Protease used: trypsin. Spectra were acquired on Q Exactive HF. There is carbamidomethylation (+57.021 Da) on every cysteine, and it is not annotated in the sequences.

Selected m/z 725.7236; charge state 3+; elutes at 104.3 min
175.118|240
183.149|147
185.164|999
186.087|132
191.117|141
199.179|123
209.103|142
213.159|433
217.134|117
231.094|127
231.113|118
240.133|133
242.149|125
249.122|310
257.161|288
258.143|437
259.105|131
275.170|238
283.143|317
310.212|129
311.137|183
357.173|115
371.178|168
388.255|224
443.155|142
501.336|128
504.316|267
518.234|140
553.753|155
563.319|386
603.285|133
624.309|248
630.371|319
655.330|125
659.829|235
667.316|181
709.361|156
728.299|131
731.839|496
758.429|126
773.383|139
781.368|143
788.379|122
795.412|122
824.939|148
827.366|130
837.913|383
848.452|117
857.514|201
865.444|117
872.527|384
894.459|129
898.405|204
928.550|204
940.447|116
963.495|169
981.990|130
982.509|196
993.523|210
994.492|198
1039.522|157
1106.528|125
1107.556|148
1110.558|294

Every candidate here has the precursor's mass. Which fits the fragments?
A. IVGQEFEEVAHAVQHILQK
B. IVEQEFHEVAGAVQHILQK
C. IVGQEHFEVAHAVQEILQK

Option: C; peptide: IVGQEHFEVAHAVQEILQK. The matched b and y ions number 8 for A, 7 for B and 19 for C.

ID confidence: 0.99
Interpreted peaks:
| m/z | ion |
|---|---|
| 275.170 | y2 |
| 388.255 | y3 |
| 501.336 | y4 |
| 630.371 | y5 |
| 758.429 | y6 |
| 857.514 | y7 |
| 928.550 | y8 |
| 824.939 | y14^2 |
| 981.990 | y17^2 |
| 213.159 | b2 |
| 940.447 | b8 |
| 1039.522 | b9 |
| 1110.558 | b10 |
| 624.309 | b11^2 |
| 659.829 | b12^2 |
| 709.361 | b13^2 |
| 773.383 | b14^2 |
| 837.913 | b15^2 |
| 894.459 | b16^2 |
| 257.161 | y2-H2O |
| 258.143 | y2-NH3 |
| 185.164 | a2 |
| 186.087 | GQ internal |
| 209.103 | AH internal |
| 242.149 | LQ internal |
| 357.173 | VQE internal |